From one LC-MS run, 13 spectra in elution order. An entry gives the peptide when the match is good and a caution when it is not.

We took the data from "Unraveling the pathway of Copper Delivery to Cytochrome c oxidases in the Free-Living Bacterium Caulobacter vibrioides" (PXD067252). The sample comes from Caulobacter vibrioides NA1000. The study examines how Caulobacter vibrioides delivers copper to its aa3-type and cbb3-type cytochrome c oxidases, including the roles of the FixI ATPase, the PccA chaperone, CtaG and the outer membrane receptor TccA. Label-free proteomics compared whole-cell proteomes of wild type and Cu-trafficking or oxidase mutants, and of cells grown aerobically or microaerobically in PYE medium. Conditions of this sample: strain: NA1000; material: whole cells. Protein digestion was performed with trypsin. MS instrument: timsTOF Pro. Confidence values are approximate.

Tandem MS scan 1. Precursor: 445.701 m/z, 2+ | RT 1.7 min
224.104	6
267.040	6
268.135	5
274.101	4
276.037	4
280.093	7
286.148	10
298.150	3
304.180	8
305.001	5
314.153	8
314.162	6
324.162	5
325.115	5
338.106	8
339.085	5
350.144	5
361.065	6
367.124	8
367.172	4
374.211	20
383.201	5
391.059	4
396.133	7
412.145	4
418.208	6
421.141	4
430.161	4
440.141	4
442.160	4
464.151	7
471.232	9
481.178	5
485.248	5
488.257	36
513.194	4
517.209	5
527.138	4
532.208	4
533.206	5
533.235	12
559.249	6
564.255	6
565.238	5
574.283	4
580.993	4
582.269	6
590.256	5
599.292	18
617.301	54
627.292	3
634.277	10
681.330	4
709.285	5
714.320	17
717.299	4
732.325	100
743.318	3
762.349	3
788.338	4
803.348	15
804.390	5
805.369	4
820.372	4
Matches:
* SADENAQR, confident
Modified residues: none
Formula: C33H55N13O16
Monoisotopic mass: 889.3890 Da
Share of listed intensity explained: 47%
Organism: Caulobacter vibrioides
Peak annotations: 274.101 b3; 286.148 y2-NH3; 374.211 y3; 471.232 y4-NH3; 488.257 y4; 599.292 y5-H2O; 617.301 y5; 714.320 y6-H2O; 732.325 y6

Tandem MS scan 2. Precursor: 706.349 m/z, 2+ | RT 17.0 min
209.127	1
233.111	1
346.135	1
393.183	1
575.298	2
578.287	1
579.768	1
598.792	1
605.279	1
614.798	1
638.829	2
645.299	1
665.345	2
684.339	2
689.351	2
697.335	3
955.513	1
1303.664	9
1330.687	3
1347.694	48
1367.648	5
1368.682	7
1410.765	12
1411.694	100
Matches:
* TPGHMEAIRPM(ox)R, doubtful
* TPGHM(ox)EAIRPMR, doubtful
The doubt is over which residue is modified.
Peak annotations, assuming the first: 393.183 b4; 575.298 y4; 598.792 y10-NH3²⁺; 697.335 parent-H2O²⁺; 955.513 y8-CH4SO; 1411.694 parent

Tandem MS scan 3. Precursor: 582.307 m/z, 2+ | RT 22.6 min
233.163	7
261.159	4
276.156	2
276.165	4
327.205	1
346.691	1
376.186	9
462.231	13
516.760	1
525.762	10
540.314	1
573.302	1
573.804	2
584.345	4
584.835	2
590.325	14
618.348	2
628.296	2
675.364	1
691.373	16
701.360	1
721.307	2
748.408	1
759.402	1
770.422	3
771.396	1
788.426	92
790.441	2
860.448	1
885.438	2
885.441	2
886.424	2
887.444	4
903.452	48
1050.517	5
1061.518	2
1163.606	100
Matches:
* LFDPTKGETR, confident
Modified residues: none
Formula: C51H82N14O17
Monoisotopic mass: 1162.5982 Da
Share of listed intensity explained: 91%
Organism: Caulobacter vibrioides
Peak annotations: 233.163 a2; 261.159 b2; 276.165 y2; 376.186 b3; 462.231 y4; 516.760 y9-H2O²⁺; 525.762 y9²⁺; 573.302 parent-H2O²⁺; 590.325 y5; 691.373 y6; 759.402 b7; 770.422 y7-H2O; 771.396 y7-NH3; 788.426 y7; 885.441 y8-H2O; 886.424 y8-NH3; 903.452 y8; 1050.517 y9; 1163.606 parent

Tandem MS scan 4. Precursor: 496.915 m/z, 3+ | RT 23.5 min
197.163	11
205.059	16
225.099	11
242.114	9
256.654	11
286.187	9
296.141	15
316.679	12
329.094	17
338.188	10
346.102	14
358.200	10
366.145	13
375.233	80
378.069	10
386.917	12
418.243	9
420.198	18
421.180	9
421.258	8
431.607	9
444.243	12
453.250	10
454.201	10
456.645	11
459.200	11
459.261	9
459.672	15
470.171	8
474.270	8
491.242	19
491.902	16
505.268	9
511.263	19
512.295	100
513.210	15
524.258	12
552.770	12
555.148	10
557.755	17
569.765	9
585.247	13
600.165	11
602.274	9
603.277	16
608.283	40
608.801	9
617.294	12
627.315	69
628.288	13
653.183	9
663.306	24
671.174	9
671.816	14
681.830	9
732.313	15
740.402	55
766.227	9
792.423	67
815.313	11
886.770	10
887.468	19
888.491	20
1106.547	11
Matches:
* KQQGC(cam)FLDHSIR, confident
Modified residues: carbamidomethylation on C5
Formula: C63H101N21O19S
Monoisotopic mass: 1487.7303 Da
Share of listed intensity explained: 45%
Organism: Caulobacter vibrioides
Peak annotations: 225.099 int HS; 256.654 y4²⁺; 375.233 y3; 444.243 y7²⁺; 491.242 parent-NH3³⁺; 512.295 y4; 524.258 y8²⁺; 552.770 y9²⁺; 557.755 b9²⁺; 585.247 b5-NH3; 602.274 b5; 608.283 y10-NH3²⁺; 627.315 y5; 671.816 y11-H2O²⁺; 732.313 b6-NH3; 740.402 y6; 887.468 y7

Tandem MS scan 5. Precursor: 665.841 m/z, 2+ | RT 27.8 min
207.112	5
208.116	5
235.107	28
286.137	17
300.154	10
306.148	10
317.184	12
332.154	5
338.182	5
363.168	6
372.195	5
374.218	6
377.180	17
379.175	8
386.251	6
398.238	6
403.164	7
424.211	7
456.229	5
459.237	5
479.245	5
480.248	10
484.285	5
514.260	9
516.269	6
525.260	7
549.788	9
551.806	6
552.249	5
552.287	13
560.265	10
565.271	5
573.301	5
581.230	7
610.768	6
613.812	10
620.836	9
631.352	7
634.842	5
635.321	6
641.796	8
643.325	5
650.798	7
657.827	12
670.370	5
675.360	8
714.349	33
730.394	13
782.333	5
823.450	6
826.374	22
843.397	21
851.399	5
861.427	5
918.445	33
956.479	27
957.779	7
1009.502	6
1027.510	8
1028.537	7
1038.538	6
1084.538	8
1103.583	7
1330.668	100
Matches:
* DLGVESHLVM(ox)SK, fairly confident
Modified residues: oxidation on M10
Formula: C56H95N15O20S
Monoisotopic mass: 1329.6599 Da
Share of listed intensity explained: 27%
Organism: Caulobacter vibrioides
Peak annotations: 286.137 b3; 317.184 y3-CH4SO; 363.168 y3-H2O; 480.248 y4; 514.260 b5; 730.394 y6; 1027.510 y9-H2O; 1084.538 y10-H2O; 1330.668 parent

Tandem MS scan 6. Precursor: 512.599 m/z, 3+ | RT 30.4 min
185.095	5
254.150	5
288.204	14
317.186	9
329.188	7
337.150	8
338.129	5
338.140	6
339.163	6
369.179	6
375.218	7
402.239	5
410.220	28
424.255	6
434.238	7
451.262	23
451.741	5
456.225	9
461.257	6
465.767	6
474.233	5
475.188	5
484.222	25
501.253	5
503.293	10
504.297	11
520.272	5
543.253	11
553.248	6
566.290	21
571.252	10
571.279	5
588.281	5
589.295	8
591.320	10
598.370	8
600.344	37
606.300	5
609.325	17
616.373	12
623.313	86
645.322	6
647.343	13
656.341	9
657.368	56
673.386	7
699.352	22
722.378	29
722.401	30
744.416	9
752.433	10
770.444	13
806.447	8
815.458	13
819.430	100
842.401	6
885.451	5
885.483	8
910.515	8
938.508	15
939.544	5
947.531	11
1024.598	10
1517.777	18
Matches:
* QPEFSKPVGDYIR, confident
Modified residues: none
Formula: C70H106N18O21
Monoisotopic mass: 1534.7780 Da
Share of listed intensity explained: 48%
Organism: Caulobacter vibrioides
Peak annotations: 254.150 int PVG; 288.204 y2; 337.150 b3-H2O; 338.140 b3-NH3; 369.179 int PVGD; 410.220 y7²⁺; 434.238 y3-NH3; 451.262 y3; 484.222 b4-H2O; 566.290 y4; 571.252 b5-H2O; 589.295 int PEFSK; 591.320 y10²⁺; 623.313 y5; 645.322 int PVGDYI; 699.352 b6-H2O; 722.378 y6; 819.430 y7; 947.531 y8

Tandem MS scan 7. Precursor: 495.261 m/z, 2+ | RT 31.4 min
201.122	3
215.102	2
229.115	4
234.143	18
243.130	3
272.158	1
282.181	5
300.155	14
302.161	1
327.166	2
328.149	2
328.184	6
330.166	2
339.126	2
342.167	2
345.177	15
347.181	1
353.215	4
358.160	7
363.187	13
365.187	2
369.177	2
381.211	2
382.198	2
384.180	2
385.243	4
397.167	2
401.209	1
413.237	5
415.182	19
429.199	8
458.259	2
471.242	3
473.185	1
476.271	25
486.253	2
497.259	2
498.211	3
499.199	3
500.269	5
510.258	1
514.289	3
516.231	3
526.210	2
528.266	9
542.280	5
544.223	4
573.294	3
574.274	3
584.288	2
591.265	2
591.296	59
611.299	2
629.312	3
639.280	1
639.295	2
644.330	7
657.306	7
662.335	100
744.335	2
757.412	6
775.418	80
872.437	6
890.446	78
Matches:
* VDLADLESK, confident
Modified residues: none
Formula: C42H72N10O17
Monoisotopic mass: 988.5077 Da
Share of listed intensity explained: 81%
Organism: Caulobacter vibrioides
Peak annotations: 215.102 b2; 234.143 y2; 300.155 int DLA; 328.184 b3; 330.166 int LES; 345.177 y3-H2O; 358.160 int DLE; 363.187 y3; 381.211 b4-H2O; 413.237 int LADL; 415.182 int DLAD; 429.199 int ADLE; 458.259 y4-H2O; 476.271 y4; 486.253 parent-H2O²⁺; 573.294 y5-H2O; 574.274 y5-NH3; 591.296 y5; 644.330 y6-H2O; 662.335 y6; 757.412 y7-H2O; 775.418 y7; 872.437 y8-H2O; 890.446 y8

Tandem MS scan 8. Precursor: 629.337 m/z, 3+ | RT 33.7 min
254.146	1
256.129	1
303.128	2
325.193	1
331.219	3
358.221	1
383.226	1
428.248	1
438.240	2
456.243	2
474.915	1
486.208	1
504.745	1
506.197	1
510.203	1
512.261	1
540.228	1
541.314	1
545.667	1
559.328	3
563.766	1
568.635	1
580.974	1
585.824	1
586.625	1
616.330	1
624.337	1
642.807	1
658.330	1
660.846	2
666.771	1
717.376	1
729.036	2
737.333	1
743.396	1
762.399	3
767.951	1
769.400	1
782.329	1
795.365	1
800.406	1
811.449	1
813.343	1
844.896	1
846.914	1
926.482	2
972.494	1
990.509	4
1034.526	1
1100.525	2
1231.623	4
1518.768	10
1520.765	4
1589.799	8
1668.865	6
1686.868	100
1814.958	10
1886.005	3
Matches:
* AKPASLSIELDSDLDRR, fairly confident
Modified residues: none
Formula: C79H136N24O29
Monoisotopic mass: 1884.9905 Da
Share of listed intensity explained: 69%
Organism: Caulobacter vibrioides
Peak annotations: 256.129 int PAS; 331.219 y2; 456.243 int PASLS; 541.314 y4-H2O; 559.328 y4; 1100.525 y9-H2O; 1231.623 y10; 1518.768 y13; 1589.799 y14; 1668.865 y15-H2O; 1686.868 y15; 1814.958 y16

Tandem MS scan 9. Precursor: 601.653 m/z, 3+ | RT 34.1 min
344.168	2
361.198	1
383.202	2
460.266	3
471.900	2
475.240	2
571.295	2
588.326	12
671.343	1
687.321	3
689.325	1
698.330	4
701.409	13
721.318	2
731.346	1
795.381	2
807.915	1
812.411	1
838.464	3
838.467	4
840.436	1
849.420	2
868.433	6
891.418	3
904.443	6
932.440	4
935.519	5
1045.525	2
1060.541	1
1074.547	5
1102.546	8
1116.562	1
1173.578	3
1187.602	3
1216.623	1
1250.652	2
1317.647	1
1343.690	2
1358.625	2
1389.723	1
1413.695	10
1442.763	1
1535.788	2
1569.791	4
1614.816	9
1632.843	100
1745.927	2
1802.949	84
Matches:
* GLPERPMSPHLQVWR, confident
Modified residues: none
Formula: C81H127N25O20S
Monoisotopic mass: 1801.9410 Da
Share of listed intensity explained: 79%
Organism: Caulobacter vibrioides
Peak annotations: 344.168 y2-NH3; 361.198 y2; 383.202 int PER; 460.266 y3; 571.295 y4-NH3; 588.326 y4; 698.330 int PERPMS; 701.409 y5; 807.915 y13-H2O²⁺; 838.467 y6; 840.436 a8; 868.433 b8; 935.519 y7; 1074.547 a10; 1102.546 b10; 1250.652 y10; 1343.690 b12; 1389.723 y11-NH3; 1442.763 b13; 1535.788 y12; 1632.843 y13; 1745.927 y14; 1802.949 parent
Probable second peptide in the scan: KDQADYIGVPEAGPFKPDHYR/4 at m/z 601.55, with 475.240 y3; 687.321 y5; 721.318 b6; 891.418 b8; 1116.562 y9; 1187.602 y10; 1413.695 y12

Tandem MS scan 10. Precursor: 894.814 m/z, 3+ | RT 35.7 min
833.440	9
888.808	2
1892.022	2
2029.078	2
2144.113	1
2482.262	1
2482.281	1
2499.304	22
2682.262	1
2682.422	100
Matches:
* AIPTGVDHGTITAVSGGRPYEITTLR, tentative
Peak annotations: 833.440 y24³⁺; 888.808 parent-H2O³⁺; 1892.022 y18; 2029.078 y19; 2144.113 y20; 2682.422 parent

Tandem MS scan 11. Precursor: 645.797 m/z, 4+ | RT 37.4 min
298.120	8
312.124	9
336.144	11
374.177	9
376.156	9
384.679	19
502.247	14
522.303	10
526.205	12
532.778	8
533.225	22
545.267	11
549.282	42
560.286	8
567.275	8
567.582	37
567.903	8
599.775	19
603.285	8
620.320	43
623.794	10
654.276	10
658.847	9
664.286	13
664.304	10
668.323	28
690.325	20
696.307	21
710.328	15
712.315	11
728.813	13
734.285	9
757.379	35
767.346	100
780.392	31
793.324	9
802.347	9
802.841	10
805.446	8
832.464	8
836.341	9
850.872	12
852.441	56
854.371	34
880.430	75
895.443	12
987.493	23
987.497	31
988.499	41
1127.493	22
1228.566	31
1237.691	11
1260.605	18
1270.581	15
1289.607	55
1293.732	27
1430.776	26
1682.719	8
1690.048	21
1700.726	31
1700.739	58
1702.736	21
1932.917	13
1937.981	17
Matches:
* ALLDHC(cam)GLPFEEAC(cam)LSPHENDR, fairly confident
Modified residues: carbamidomethylation on C6 and carbamidomethylation on C14
Formula: C109H166N32O37S2
Monoisotopic mass: 2579.1533 Da
Share of listed intensity explained: 39%
Organism: Caulobacter vibrioides
Peak annotations: 526.205 int LDHC(cam); 533.225 y4; 567.582 y14³⁺; 599.775 y10²⁺; 664.286 y11²⁺; 710.328 b6; 728.813 y12²⁺; 734.285 int PFEEAC(cam); 767.346 b7; 793.324 y13-H2O²⁺; 802.347 y13²⁺; 850.872 y14²⁺; 852.441 a8; 854.371 y7; 880.430 b8; 1127.493 y9; 1682.719 y14-H2O; 1700.739 y14

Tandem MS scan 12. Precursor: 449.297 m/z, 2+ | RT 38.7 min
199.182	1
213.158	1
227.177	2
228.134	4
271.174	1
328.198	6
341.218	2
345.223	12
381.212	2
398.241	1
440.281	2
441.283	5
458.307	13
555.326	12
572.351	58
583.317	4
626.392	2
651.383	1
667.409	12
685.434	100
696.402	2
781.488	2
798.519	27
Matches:
* VLLNLGLR, confident
Modified residues: none
Formula: C41H76N12O10
Monoisotopic mass: 896.5807 Da
Share of listed intensity explained: 91%
Organism: Caulobacter vibrioides
Peak annotations: 199.182 int LL-CO; 213.158 b2; 227.177 int LL; 228.134 int LN; 271.174 y2-NH3; 328.198 y3-NH3; 341.218 int LLN; 345.223 y3; 398.241 int LNLG; 440.281 b4; 441.283 y4-NH3; 458.307 y4; 555.326 y5-NH3; 572.351 y5; 685.434 y6; 781.488 y7-NH3; 798.519 y7

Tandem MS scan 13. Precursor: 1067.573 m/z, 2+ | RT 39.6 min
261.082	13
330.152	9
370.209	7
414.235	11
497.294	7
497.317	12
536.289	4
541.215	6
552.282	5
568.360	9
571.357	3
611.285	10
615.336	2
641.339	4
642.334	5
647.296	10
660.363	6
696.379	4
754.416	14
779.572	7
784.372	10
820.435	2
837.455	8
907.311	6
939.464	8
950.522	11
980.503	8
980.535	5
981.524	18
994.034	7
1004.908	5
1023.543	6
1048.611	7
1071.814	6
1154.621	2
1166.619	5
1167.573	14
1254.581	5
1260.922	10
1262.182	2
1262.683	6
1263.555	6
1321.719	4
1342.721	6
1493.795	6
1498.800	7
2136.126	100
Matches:
* LGGDVAGALTLWPEGEAPPKR, fairly confident
Modified residues: none
Formula: C96H152N26O29
Monoisotopic mass: 2133.1219 Da
Share of listed intensity explained: 17%
Organism: Caulobacter vibrioides
Peak annotations: 497.317 y4; 552.282 b7-H2O; 568.360 y5; 754.416 b9; 837.455 b10-H2O; 950.522 b11-H2O; 980.503 y9; 1154.621 b12; 1493.795 y13